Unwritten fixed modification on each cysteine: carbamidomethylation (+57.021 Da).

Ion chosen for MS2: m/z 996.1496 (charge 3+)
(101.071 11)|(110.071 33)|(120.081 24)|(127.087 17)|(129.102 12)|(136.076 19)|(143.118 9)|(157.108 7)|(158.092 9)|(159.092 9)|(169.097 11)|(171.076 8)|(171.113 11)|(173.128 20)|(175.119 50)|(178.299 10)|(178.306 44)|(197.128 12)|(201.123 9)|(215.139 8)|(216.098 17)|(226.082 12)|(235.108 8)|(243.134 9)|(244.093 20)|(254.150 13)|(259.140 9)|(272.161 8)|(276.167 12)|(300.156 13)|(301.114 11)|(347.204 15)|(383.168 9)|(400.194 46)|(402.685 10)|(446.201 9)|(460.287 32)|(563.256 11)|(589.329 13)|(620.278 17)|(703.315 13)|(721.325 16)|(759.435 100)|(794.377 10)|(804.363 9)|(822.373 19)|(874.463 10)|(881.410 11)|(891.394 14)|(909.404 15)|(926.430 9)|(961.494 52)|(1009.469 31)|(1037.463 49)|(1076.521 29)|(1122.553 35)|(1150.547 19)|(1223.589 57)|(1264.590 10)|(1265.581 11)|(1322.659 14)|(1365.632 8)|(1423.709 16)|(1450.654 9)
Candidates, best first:
* RQDYGTTSQINEGLTVFDSDGLELATR - 99%
Modifications: none | Formula: C126H200N36O48 | Precursor error: -1.5 ppm | Bonds covered: 22 of 26 | Protein: Uncharacterized protein (D2DT20) | Protein positions: 23-49 | Organism: Scylla paramamosain
Peak labels: 175.12 = y(1) | 276.17 = y(2) | 347.20 = y(3) | 460.29 = y(4) | 589.33 = y(5) | 759.44 = y(7) | 874.46 = y(8) | 961.49 = y(9) | 1076.52 = y(10) | 1223.59 = y(11) | 1322.66 = y(12) | 1423.71 = y(13) | 400.19 = b(3) | 563.26 = b(4) | 620.28 = b(5) | 721.33 = b(6) | 822.37 = b(7) | 909.40 = b(8) | 1037.46 = b(9) | 1150.55 = b(10) | 1264.59 = b(11) | 1450.65 = b(13) | 157.11 = y(1)-H2O | 158.09 = y(1)-NH3 | 259.14 = y(2)-NH3 | 383.17 = b(3)-NH3 | 703.32 = b(6)-H2O | 804.36 = b(7)-H2O | 402.69 = b(7)-H2O(2+) | 891.39 = b(8)-H2O | 446.20 = b(8)-H2O(2+) | 794.38 = a(7) | 881.41 = a(8) | 1009.47 = a(9) | 1122.55 = a(10) | 143.12 = int GL-CO | 171.11 = int GL | 173.13 = int TV-CO | 197.13 = int LT-H2O | 201.12 = int TV | 215.14 = int LT | 216.10 = int SQ | 243.13 = int LE | 244.09 = int QD | 254.15 = int GLT-H2O | 272.16 = int GLT | 300.16 = int EGL | 301.11 = int NEG | 101.07 = immonium Q | 120.08 = immonium F | 136.08 = immonium Y

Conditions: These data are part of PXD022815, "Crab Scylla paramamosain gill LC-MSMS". The analysed material came from Scylla paramamosain. Proteins were digested with trypsin. Which instrument and fragmentation? Orbitrap Fusion Lumos and HCD.